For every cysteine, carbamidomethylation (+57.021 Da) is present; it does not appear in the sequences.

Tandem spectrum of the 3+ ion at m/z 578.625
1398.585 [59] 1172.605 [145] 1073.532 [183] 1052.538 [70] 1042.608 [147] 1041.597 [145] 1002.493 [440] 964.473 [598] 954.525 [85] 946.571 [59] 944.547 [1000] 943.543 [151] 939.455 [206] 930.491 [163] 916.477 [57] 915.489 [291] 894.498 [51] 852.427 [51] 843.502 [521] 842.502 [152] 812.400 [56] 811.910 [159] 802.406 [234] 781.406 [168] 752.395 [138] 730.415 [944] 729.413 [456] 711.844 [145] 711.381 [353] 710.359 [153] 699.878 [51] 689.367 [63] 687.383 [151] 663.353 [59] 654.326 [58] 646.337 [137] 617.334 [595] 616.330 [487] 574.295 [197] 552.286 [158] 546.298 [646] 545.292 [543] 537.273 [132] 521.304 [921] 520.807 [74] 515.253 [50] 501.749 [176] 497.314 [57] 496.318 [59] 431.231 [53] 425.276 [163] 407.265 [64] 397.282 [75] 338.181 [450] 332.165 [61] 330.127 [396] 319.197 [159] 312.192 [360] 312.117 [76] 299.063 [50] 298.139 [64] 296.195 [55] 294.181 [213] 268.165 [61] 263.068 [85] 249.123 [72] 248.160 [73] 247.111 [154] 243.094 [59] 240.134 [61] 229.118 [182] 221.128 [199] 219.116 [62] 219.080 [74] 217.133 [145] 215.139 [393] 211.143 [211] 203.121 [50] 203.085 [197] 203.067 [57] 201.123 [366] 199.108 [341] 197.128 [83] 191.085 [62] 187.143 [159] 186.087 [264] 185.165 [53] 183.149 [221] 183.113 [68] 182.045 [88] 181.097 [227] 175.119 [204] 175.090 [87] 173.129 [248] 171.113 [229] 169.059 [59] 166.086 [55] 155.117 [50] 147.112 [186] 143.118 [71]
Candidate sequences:
1) M[+15.9949]AIVMVAPTDHLYEK (65%)
2) MAIVM[+15.9949]VAPTDHLYEK (20%)
The peaks do not settle the modification site.
From protein: Glutamine--fructose-6-phosphate aminotransferase [isomerizing] (glmS, A0A1Z3N4T2)
Protein's organism: Bdellovibrio bacteriovorus
Ions assigned (best match): y(1) = 147.112, y(5) = 689.367, y(8) = 1002.493, y(8)++ = 501.749, y(9) = 1073.532, y(9)++ = 537.273, y(10) = 1172.605, b(2) = 219.080, b(3) = 332.165, b(4) = 431.231, b(9) = 930.491, b(3)-CH4SO = 268.165, a(2) = 191.085
Apparently also in the isolation window: IPTILAPEATK (2+, m/z 577.35): b(2) = 211.143, y(2) = 248.160, b(3) = 312.192, y(3) = 319.197, b(4) = 425.276, y(5) = 545.292, y(6) = 616.330, y(7) = 729.413, y(8) = 842.502, y(9) = 943.543

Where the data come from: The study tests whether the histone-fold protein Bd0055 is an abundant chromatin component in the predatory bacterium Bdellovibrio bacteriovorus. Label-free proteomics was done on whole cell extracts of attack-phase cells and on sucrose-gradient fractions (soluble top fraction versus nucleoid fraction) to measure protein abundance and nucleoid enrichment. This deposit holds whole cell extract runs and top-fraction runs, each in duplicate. Sample conditions: organism: Bdellovibrio bacteriovorus; material: cells; extract: whole cell extract; method: Q Exactive, HCD, 120 min gradient. Cleaved with trypsin. These are HCD spectra.